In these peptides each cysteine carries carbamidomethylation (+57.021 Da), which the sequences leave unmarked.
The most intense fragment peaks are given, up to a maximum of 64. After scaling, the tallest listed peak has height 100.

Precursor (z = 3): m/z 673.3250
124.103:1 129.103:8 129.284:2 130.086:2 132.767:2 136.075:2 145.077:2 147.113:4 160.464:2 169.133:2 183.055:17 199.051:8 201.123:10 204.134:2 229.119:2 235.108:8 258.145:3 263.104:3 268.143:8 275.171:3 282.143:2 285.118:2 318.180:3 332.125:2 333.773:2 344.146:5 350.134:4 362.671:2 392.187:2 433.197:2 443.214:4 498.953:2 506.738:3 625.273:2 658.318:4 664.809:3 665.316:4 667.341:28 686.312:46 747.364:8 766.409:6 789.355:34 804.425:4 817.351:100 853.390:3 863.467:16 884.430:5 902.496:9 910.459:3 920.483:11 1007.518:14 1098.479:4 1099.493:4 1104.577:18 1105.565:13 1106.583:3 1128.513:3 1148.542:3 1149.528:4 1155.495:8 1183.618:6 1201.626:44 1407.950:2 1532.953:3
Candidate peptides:
* SSRPEEMPPSGPVGTAYQK [almost certain, 99%]
Formula: C86H136N24O30S
Monoisotopic mass: 2016.9575 Da
Intensity explained: 69%
Taxon: Trichoplusia ni
Neutral mass: 2016.953 Da
Fragment matches: 129.103 -> y1-H2O, 130.086 -> y1-NH3, 136.075 -> imm(Y), 147.113 -> y1, 235.108 -> AY internal, 258.145 -> y2-NH3, 275.171 -> y2, 282.143 -> PPS internal, 658.318 -> y13-NH3^2, 667.341 -> y6, 686.312 -> b6, 766.409 -> y7, 789.355 -> a7, 817.351 -> b7, 863.467 -> y8, 920.483 -> y9, 1007.518 -> y10, 1098.479 -> b10, 1104.577 -> y11, 1155.495 -> b11, 1183.618 -> y12-H2O, 1201.626 -> y12

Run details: The study's record names Spodoptera frugiperda and Trichoplusia ni. Sample conditions: strain: High Five; material: cells; extract: tryptic peptides, high pH reversed-phase prefractionated; method: MaxQuant Andromeda peak list, HCD FTMS. Cleaved with trypsin. Where isotope peaks gave a fragment's charge, it was converted to its singly charged m/z.